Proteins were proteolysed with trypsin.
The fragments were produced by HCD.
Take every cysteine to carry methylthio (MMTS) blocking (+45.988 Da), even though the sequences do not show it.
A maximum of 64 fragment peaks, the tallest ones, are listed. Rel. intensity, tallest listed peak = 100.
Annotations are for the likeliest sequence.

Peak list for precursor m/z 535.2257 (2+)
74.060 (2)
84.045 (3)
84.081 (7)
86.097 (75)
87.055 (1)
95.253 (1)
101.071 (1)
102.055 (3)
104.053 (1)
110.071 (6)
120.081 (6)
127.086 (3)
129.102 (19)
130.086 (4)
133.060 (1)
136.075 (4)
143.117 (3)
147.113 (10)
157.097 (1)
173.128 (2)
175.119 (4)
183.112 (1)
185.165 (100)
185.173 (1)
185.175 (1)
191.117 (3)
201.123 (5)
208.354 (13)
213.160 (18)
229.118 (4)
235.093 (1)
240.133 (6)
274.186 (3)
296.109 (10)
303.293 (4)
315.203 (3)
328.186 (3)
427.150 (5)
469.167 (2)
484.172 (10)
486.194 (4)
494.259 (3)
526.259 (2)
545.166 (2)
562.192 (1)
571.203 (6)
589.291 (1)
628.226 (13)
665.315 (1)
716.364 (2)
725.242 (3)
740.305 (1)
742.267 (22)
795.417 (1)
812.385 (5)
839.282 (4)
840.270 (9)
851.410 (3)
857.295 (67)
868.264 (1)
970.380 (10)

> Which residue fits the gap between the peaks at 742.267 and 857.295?
gap=115.028; residue=aspartate (D); residue mass=115.027

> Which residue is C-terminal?
K, that is, lysine.

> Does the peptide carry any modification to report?
No, nothing to report.

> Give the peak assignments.
84.081	immonium K-NH3
86.097	immonium L/I
87.055	immonium N
104.053	immonium M
129.102	y1-H2O
130.086	y1-NH3
147.113	y1
185.165	a2
201.123	internal ID-CO
213.160	b2
229.118	internal ID
296.109	y2
328.186	b3
427.150	y3
484.172	y4
571.203	y5
628.226	y6
725.242	y7-NH3
742.267	y7
839.282	y8-H2O
840.270	y8-NH3
857.295	y8
970.380	y9

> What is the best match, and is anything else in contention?
VIDNGSGMCK
Estimated confidence: 99%
Alternatives: none

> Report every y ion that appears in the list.
y1, y2, y3, y4, y5, y6, y7, y8 and y9.

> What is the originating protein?
Actin, cytoplasmic 2 (Actg1, P63260), residues 9 to 18.

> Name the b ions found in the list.
b2 and b3.